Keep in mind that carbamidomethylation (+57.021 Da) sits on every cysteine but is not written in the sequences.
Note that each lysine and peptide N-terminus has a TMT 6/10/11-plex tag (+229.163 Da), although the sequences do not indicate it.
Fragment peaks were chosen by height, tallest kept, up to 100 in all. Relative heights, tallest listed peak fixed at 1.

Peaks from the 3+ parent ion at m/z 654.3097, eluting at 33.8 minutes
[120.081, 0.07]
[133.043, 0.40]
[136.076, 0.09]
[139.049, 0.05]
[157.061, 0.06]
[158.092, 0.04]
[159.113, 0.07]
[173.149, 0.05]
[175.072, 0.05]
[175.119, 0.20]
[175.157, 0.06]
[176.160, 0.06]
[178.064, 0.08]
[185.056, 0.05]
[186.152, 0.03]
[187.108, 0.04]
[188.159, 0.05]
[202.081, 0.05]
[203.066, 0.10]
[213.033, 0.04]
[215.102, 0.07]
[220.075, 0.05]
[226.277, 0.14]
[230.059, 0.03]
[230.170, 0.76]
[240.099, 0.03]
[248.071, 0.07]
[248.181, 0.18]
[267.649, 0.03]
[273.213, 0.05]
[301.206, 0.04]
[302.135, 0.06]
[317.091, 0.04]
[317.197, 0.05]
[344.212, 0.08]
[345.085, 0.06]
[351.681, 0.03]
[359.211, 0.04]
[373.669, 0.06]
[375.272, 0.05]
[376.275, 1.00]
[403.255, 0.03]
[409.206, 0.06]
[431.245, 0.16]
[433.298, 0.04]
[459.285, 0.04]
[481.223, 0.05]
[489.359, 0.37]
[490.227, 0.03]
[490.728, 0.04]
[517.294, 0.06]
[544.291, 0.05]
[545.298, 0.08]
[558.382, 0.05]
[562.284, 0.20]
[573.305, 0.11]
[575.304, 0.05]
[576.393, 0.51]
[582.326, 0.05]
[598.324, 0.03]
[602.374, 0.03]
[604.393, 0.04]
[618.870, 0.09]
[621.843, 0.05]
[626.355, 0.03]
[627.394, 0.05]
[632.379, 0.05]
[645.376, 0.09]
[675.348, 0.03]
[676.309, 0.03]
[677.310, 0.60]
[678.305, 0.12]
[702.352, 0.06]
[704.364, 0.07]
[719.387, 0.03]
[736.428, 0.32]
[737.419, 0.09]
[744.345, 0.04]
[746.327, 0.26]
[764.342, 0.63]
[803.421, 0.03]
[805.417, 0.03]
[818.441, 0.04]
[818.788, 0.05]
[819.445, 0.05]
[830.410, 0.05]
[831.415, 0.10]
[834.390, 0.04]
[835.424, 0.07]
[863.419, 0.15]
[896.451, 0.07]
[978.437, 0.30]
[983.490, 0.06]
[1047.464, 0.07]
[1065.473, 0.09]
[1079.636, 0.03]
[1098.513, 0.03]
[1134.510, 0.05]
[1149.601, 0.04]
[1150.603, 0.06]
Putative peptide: NSMDSVDSCCSLK, probability 99%
Monoisotopic mass: 1959.9106 Da
Explained intensity: 63%
Bonds covered: 12 of 12
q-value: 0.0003
Order not shown by the fragments: none
What each peak is: {"376.275": "y1", "489.359": "y2", "576.393": "y3", "736.428": "y4", "896.451": "y5", "983.490": "y6", "1098.513": "y7", "344.212": "b1", "431.245": "b2", "562.284": "b3", "677.310": "b4", "764.342": "b5", "863.419": "b6", "978.437": "b7", "1065.473": "b8", "558.382": "y3-H2O", "719.387": "y4-NH3", "746.327": "b5-H2O", "1047.464": "b8-H2O", "403.255": "a2", "159.113": "int(SV-CO)", "175.072": "int(DS-CO)", "185.056": "int(DS-H2O)", "187.108": "int(SV)", "203.066": "int(DS)", "215.102": "int(VD)", "220.075": "int(SC-CO)", "230.059": "int(SC-H2O)", "248.071": "int(SC)", "302.135": "int(DSV)", "133.043": "Imm-C(cam)", "230.170": "tag ion"}

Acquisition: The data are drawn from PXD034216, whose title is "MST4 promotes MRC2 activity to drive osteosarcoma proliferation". organism=Homo sapiens. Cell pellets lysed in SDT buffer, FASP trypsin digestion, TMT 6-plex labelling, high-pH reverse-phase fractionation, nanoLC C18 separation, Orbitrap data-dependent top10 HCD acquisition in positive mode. Sample details: strain: SaOS-2; material: osteosarcoma cells; tmt mix: MST4 overexpression and empty vector control, three replicates each. The proteins had been digested by trypsin. These are HCD spectra acquired on Orbitrap Fusion.